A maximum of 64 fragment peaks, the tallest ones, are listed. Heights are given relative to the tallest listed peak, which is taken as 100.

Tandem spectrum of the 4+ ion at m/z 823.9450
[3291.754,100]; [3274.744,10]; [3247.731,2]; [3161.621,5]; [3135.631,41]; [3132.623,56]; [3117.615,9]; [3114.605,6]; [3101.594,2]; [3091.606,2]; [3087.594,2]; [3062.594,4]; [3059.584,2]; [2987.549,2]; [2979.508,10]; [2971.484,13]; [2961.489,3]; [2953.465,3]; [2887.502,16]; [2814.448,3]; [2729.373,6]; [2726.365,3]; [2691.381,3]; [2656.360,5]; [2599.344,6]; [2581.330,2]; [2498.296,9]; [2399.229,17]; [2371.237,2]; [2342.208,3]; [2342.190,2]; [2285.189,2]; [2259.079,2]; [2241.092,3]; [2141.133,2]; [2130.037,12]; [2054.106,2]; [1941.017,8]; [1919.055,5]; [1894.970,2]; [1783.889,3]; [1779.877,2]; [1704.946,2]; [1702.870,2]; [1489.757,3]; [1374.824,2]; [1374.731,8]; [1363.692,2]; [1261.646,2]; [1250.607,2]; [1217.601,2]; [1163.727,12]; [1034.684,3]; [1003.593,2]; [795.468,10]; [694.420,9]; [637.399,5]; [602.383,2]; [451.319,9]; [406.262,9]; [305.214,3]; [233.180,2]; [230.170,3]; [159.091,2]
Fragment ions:
- b18+, 2399.229
- y22+, 2887.502
- y18+, 2130.037
- b5+, 1163.727
- y4+, 795.468
- y1+, 451.319
- b19+, 2498.296
- b1+, 406.262
- y3+, 694.420
- b12+, 1941.017
- b20+, 2599.344
- y2+, 637.399
- b21+, 2656.360
- y12+, 1489.757
- b4+, 1034.684
- intact tag, 305.214
- b17+, 2342.208
- y20+, 2691.381
- b14+, 2141.133
- y14+, 1702.870
- b10+, 1704.946
- imm W, 159.091
- b16+, 2285.189
- y19+, 2259.079
- b7+, 1374.824
- a18+, 2371.237
- b3+, 602.383
- b20-H2O+, 2581.330
- b13+, 2054.106
Best match: (tmtpro)-TPVK(tmtpro)EPNSENVDISSGGGVTGWK(tmtpro) with a sodium ion in place of a proton (+21.982 Da); the site is not settled
Posterior probability: 90%

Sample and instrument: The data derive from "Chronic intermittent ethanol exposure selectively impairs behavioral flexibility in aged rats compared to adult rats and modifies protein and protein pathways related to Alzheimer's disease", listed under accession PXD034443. The biological material was derived from Rattus norvegicus. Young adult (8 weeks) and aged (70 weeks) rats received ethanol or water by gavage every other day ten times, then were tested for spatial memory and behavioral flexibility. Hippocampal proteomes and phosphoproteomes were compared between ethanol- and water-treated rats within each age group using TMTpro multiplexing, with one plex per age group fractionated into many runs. Conditions of this sample: material: hippocampus; time: aged (70 weeks old at start); tmt mix: ethanol gavage and water gavage rats; fraction: 17. Cleavage enzyme: trypsin. Data acquired on Q Exactive HF.